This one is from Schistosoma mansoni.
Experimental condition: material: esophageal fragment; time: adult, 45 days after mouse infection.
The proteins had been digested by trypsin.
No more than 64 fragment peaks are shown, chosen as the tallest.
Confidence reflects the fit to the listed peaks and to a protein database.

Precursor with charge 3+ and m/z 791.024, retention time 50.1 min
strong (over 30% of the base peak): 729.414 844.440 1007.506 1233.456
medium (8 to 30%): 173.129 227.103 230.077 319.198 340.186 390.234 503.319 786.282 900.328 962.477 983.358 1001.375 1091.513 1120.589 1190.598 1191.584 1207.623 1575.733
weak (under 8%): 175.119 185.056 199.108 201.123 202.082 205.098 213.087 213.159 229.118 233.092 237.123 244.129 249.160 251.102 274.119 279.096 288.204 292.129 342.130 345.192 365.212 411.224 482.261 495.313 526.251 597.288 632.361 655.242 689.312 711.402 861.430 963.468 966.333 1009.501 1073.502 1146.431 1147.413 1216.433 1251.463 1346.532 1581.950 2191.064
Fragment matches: y3 +ATK (319.198); y4 +A (390.234); y5 +L (503.319); y6 +E (632.361); y7 +P (729.414); y7++ (365.212); y8 +D (844.440); y9 +Y (1007.506); y10 +L (1120.589); y11 +S (1207.623); b2 +DN (230.077); b6 (655.242); b7 +M (786.282); b8 +N (900.328); b9 +T (1001.375); b11 +YS (1251.463); y7-H2O (711.402); y11-NH3 (1190.598); b9-H2O (983.358); b10-H2O (1146.431); b10-NH3 (1147.413); b11-H2O (1233.456); b12-H2O (1346.532); a2 (202.082); internal SL-CO (173.129); internal PE-CO (199.108); internal SL (201.123); internal DP (213.087); internal PE (227.103); internal YS-H2O (233.092); internal AAT (244.129); internal YS (251.102); internal YD (279.096); internal PEL (340.186); internal DPE (342.130); internal PELA (411.224); internal PELAA (482.261)
Best hit: DNSNSHMNTYSLYDPELAATK, probability 99%
Mods: none; Elemental formula: C100H151N27O38S; Share of listed intensity explained: 79%; Bonds covered: 14 of 20; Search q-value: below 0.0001; Source protein: Myb-like protein AA (A0A3Q0KHX9)